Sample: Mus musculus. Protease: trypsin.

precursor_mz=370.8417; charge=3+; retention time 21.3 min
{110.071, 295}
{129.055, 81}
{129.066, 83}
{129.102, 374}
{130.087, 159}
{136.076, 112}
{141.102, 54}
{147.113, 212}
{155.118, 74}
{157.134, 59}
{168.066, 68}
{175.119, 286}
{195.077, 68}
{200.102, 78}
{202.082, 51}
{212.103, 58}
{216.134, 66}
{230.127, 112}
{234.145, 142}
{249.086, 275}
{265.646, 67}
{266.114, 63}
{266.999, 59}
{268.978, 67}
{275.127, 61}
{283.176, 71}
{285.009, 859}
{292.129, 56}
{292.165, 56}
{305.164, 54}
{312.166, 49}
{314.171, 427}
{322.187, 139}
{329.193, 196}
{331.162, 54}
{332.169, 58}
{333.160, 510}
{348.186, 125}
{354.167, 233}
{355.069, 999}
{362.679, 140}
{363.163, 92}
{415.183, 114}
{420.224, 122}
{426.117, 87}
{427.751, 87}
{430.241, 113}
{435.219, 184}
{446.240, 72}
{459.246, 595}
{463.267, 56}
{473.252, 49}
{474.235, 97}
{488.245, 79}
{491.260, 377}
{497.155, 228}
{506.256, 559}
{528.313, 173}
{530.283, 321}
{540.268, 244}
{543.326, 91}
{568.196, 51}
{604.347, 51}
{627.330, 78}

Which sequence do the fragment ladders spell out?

Precursor: m/z 370.8417; charge: 3+; neutral mass: 1109.503 Da.

In the y series, reading runs from the C-terminus and begins at water plus a proton (19.018):
y1 175.119: +156.101 = R
y3 329.193: +154.074 = possibly G + P
y4 430.241: +101.048 = T
y5 543.326: +113.085 = L/I
End of the y ladder to MH+: 567.18 = a gap of unknown composition

b series, read from the N-terminus, starting from a proton (1.007):
b2 275.127: +274.120 = possibly H + H
b3 426.117: +150.990 = C(+47.98)
b4 497.155: +71.038 = A
b5 568.196: +71.041 = A

Combined: [gap 274.120]C(+47.98)AALT[gap 154.074]R. These steps give only the mass of each gap. Each L may be isoleucine.

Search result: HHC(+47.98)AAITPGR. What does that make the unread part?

274.120: HH, 274.118 by calculation
154.074: PG, 154.074 by calculation
Whole peptide: calculated 1109.504 Da, measured 1109.503.

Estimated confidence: fairly high
Peak identities:
imm. H 110.071
y1 175.119
b4^2 249.086
b2 275.127
y3-17 312.166
y3 329.193
b3 426.117
y4 430.241
b4 497.155
y5 543.326
b5 568.196